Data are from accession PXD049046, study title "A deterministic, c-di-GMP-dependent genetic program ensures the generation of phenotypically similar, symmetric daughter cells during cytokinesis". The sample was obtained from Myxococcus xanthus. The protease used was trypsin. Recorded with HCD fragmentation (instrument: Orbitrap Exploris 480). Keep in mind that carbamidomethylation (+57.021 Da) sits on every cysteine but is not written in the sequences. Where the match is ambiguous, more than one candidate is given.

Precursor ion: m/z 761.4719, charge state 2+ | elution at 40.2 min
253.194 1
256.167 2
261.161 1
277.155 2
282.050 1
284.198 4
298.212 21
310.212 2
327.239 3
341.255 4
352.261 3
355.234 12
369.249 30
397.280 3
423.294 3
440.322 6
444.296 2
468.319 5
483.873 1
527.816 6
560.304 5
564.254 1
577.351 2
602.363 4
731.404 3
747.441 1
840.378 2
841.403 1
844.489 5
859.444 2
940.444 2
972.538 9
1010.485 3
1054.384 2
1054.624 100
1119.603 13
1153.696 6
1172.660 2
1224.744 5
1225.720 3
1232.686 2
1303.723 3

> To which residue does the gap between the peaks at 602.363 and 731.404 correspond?
The residue matching the gap of 129.041 is glutamate (E), residue mass 129.043.

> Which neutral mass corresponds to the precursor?
First m/z − 1.00728, then × 2: 1520.929 Da.

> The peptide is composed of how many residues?
Its length is 15 residues.

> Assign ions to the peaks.
y(4) at 444.296, y(6) at 602.363, y(7) at 731.404, y(8) at 844.489, y(10) at 1054.624, y(10)++ at 527.816, y(11) at 1153.696, y(11)++ at 577.351, y(12) at 1224.744, b(3) at 298.212, b(4) at 369.249, b(5) at 468.319, a(4) at 341.255, a(5) at 440.322, int(LAV) at 284.198, int(VPI) at 310.212, int(LLAV) at 397.280, int(VPIL) at 423.294

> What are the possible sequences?
* ALLAVPILEASGLVR, probability 99%

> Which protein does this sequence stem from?
diguanylate cyclase (HNV28_36875, A0A7Y4IR32), residues 313 to 327 (shared; other genes: 1).

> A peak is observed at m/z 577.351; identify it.
The annotation at m/z 577.351 is y(11)++, which stands for the last 11 residues (VPILEASGLVR), charge 2+.